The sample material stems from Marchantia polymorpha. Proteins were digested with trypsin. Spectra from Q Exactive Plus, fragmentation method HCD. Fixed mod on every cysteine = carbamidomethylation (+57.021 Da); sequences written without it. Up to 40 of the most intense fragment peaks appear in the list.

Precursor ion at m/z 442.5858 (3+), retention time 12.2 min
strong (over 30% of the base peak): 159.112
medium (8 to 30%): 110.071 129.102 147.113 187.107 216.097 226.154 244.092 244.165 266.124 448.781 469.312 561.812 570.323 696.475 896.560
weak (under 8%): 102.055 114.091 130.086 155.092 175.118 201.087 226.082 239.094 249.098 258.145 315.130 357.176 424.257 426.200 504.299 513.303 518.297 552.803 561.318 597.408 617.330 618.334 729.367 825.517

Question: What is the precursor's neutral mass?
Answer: The value is 1324.736 Da, the product of (m/z − 1.00728) and 3.

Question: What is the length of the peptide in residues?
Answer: 12 residues.

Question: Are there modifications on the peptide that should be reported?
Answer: No.

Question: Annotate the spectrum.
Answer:
immonium E: 102.06
y1-H2O+: 129.10
y1-NH3+: 130.09
y1+: 147.11
a2+: 159.11
b2+: 187.11
internal EA: 201.09
internal NE-CO: 216.10
internal NE-H2O: 226.08
y2-H2O+: 226.15
internal NE: 244.09
y2+: 244.17
internal NEA: 315.13
y8++: 448.78
y4+: 469.31
y9-H2O++: 504.30
y9++: 513.30
y10-H2O++: 561.32
y10-NH3++: 561.81
y10++: 570.32
y5+: 597.41
y6+: 696.48
y7+: 825.52
y8+: 896.56

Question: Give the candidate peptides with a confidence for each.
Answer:
1) SVNEAEVKPKPK (confidence 99%)

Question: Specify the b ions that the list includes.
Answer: b2.